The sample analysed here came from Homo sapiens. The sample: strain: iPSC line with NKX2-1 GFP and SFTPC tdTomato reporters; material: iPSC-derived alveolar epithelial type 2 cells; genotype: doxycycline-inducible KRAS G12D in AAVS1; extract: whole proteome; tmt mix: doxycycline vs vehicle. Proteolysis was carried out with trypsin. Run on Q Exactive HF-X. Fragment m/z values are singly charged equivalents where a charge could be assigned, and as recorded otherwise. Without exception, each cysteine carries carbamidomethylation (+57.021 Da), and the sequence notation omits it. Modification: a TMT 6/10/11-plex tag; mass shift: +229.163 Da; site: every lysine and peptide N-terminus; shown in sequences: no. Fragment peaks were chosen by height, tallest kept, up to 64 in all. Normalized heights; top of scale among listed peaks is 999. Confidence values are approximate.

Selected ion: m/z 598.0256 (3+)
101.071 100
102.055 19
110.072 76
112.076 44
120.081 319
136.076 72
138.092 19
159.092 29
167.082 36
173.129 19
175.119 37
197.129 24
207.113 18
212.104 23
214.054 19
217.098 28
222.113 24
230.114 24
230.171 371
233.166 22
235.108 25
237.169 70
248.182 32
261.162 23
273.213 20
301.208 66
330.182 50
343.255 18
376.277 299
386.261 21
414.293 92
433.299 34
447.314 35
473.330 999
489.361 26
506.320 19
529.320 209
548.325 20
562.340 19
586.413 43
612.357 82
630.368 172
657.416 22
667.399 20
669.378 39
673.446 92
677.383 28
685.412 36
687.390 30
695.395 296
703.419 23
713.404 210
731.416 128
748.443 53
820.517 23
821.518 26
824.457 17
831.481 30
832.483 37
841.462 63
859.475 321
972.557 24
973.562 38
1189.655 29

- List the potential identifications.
  AIDTTQLFSLPK
Confidence: 99%

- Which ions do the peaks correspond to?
  y1 (376.277), y2 (473.330), y2^2 (237.169), y3 (586.413), y4 (673.446), y5 (820.517), b1 (301.208), b2 (414.293), b3 (529.320), b4 (630.368), b5 (731.416), b6 (859.475), b7 (972.557), b4-H2O (612.357), b5-H2O (713.404), b6-H2O (841.462), a1 (273.213), a5 (703.419), a6 (831.481), FS-CO internal (207.113), TQ-H2O internal (212.104), FS-H2O internal (217.098), TQ internal (230.114), LF-CO internal (233.166), FS internal (235.108), LF internal (261.162), immonium Q (101.071), immonium F (120.081), whole tag (230.171)

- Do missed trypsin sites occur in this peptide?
  Missed cleavages: none.